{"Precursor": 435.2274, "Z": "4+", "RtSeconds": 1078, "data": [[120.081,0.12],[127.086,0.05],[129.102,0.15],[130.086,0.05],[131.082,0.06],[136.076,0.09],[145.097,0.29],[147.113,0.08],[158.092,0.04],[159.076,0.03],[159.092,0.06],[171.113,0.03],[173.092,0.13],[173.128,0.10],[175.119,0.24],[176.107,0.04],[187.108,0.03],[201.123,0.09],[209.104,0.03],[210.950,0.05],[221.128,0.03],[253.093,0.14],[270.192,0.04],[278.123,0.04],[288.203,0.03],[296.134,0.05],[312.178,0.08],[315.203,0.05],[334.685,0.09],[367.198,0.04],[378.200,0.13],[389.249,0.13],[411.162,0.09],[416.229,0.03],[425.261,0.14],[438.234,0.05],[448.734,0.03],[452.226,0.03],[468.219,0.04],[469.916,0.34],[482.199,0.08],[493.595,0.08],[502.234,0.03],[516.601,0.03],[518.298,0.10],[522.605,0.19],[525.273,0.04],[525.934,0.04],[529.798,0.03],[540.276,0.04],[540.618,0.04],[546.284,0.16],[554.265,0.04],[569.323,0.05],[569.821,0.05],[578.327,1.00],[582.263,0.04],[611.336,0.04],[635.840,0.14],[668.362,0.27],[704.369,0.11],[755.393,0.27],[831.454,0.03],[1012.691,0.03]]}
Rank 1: TASAHDPAREAIETIR [high]
Theoretical neutral mass: 1736.8806 Da; Matched intensity: 59%; Bond coverage: 13 of 15; Source protein: Aspartate carbamoyltransferase catalytic subunit (pyrB, Q9A5K4); Location: 2-17; Species: Caulobacter vibrioides; Neutral mass: 1736.880 Da; Order not shown by the fragments: A8-R9, E10-A11
Fragment ions: y10²⁺ (578.327), y12³⁺ (469.916), a2 (145.097), y1 (175.119), y14³⁺ (522.605), y15³⁺ (546.284), y11²⁺ (635.840), int HD (253.093), y3 (389.249), b2 (173.092), y12²⁺ (704.369), y4 (518.298), int SAHD (411.162), y13³⁺ (493.595), int AS-CO (131.082), y10-H2O²⁺ isotope (569.821), int SAH (296.134), y10-H2O²⁺ (569.323), int SAH-H2O (278.123), y2-H2O (270.192), b5 (468.219), b11²⁺ (554.265), y1-NH3 (158.092), y7²⁺ (416.229), int AH (209.104), y2 (288.203), int AS (159.076), y9²⁺ (529.798), y7 (831.454)

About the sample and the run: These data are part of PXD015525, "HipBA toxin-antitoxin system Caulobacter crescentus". Sample source (organism): Caulobacter vibrioides NA1000. The study examines three hipBA toxin-antitoxin modules in Caulobacter crescentus and their role in antibiotic persistence and phosphorylation of aminoacyl-tRNA synthetases. These runs are an initial phosphoproteome of unstressed wild-type NA1000 in exponential growth, analysed as strong cation exchange fractions enriched for phosphopeptides. Conditions of this sample: strain: NA1000; material: cells; genotype: wild type; time: exponential phase; medium: PYE; extract: SCX fraction, IMAC phosphopeptide enrichment. Peptides were generated by digestion with trypsin. Instrument and fragmentation method: Q Exactive, HCD.